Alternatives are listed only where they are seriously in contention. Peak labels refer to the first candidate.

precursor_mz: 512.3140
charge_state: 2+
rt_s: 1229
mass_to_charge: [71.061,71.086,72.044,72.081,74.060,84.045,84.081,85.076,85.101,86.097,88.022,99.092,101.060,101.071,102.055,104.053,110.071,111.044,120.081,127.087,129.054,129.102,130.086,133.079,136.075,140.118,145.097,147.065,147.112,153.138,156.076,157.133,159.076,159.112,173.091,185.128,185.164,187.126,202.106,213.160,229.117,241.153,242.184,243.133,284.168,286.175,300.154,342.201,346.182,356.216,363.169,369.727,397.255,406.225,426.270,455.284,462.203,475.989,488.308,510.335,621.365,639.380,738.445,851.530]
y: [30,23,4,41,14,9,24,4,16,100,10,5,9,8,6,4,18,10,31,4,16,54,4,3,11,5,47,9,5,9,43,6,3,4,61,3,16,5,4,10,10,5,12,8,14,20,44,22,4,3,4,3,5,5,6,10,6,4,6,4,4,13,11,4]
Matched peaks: y1 +H at 156.08, y2 +K at 284.17, y3 +L at 397.26, y4 +L at 510.34, y5 +E at 639.38, y6 +V at 738.45, y6++ at 369.73, y7 +L at 851.53, y7++ at 426.27, b2 +TA at 173.09, b3 +L at 286.18, y5-H2O at 621.37, a1 at 74.06, a2 at 145.10, int AL-CO at 157.13, int AL at 185.13, int LV-CO at 185.16, int LV at 213.16, int VE at 229.12, int LK at 242.18, int EL at 243.13, int LVE at 342.20, int ELL at 356.22, int LVEL at 455.28, imm(V) at 72.08, imm(E-H2O) at 84.05, imm(K-NH3) at 84.08, imm(L/I) at 86.10, imm(E) at 102.06, imm(H) at 110.07
Best match: TALVELLKH
Certainty: confident
PTMs: none
Theoretical neutral mass: 1022.6124 Da
Intensity explained: 60%
Bonds covered: 7 of 8
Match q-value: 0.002
Source protein: Albumin (ALB, P02769)
Protein's organism: Bos taurus
Order not fixed by the main ion series: T1-A2

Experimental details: The sample was obtained from Homo sapiens. The sample: material: kidney tumour tissue; clinical group: renal cell carcinoma; extract: HLA class I immunopeptides (W6/32 immunoprecipitation); fraction: 5. No protease was used to prepare these peptides. Instrument of acquisition: Q Exactive HF.